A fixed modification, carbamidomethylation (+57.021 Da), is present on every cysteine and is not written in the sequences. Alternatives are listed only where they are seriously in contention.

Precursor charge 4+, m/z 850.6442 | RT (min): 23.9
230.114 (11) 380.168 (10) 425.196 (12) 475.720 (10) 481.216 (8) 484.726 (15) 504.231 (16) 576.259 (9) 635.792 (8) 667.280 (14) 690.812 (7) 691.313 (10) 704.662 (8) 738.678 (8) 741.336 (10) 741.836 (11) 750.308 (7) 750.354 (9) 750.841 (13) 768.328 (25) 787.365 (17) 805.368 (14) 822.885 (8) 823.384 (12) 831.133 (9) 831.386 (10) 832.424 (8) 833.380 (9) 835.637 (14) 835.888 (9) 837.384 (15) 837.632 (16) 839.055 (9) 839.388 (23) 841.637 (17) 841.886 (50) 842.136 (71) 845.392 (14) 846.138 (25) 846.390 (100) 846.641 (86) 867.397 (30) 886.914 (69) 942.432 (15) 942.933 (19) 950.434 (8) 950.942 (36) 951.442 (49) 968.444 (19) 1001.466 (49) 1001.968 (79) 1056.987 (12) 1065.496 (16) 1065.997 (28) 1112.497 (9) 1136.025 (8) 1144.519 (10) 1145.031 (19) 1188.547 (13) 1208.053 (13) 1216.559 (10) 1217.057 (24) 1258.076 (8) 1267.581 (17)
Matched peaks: 787.365 y14^2 | 822.885 y15^2 | 886.914 y17^2 | 950.942 y18^2 | 1001.466 y19^2 | 1065.496 y20^2 | 1216.559 y24^2 | 380.168 b3 | 481.216 b4 | 667.280 b6 | 768.328 b7 | 867.397 b8 | 968.444 b9 | 484.726 b9^2 | 1112.497 b11 | 635.792 b13^2 | 942.432 y18-17^2 | 1056.987 y20-17^2 | 1136.025 y22-17^2 | 1208.053 y24-17^2 | 1258.076 y25-18^2 | 425.196 b8-18^2 | 950.434 b9-18 | 475.720 b9-18^2 | 504.231 b10-18^2 | 576.259 b12-18^2 | 690.812 b14-18^2 | 741.336 b15-18^2 | 805.368 b16-18^2 | 846.138 parent-18^4 | 846.390 parent-17^4 | 230.114 internal QT | 691.313 b14-18^2 M+1 | 741.836 b15-18^2 M+1 | 823.384 y15^2 M+1 | 846.641 parent-17^4 M+1 | 942.933 y18-17^2 M+1 | 951.442 y18^2 M+1 | 1001.968 y19^2 M+1 | 1065.997 y20^2 M+1 | 1217.057 y24^2 M+1
Call: [Carbamyl]-AHQTGETVTGSGTQTQAGATQTVEQDSSHQTGR
Est. probability: 0.90
Modified residues: carbamylation on the N-terminus
Elemental formula: C133H215N47O58
Calculated mass: 3398.5319 Da
Precursor mass error: +4.6 ppm
Matched intensity: 71%
Protein match: Cornulin (CRNN, Q9UBG3)
Protein positions: 220-252
Species: Homo sapiens
Observed mass: 3398.548 Da
Residues whose order the peaks leave open: A1-Q3, G5-E6, G10-S11, G12-T13, A17-G18, T20-R33

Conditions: Derived from Homo sapiens. Cleaved with trypsin. Precursors were fragmented using HCD.